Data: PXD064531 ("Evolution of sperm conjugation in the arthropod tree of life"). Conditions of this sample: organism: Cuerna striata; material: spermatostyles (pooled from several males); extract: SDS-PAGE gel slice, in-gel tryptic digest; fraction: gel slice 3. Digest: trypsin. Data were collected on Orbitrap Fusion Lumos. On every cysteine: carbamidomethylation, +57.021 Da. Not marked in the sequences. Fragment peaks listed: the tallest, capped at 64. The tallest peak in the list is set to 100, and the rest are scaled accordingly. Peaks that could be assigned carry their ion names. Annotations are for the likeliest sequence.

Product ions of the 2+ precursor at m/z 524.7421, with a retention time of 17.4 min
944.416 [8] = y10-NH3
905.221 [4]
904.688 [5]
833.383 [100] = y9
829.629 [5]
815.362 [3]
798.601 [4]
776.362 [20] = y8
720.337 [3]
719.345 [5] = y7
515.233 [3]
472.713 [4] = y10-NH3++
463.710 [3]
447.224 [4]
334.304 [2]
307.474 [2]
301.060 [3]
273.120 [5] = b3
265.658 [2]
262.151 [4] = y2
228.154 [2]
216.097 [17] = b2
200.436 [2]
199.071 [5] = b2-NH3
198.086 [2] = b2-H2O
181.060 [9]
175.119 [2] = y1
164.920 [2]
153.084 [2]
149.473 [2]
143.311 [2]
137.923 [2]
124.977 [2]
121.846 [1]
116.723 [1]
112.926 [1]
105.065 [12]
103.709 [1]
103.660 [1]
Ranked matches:
#1 SQGGGTNNASR | 0.99
Monoisotopic mass: 1047.4693 Da
Mass error: +0.3 ppm
Matched intensity: 66%
Bond coverage: 5 of 10
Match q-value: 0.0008
Stretches of unproven order: S1-Q2, G5-A9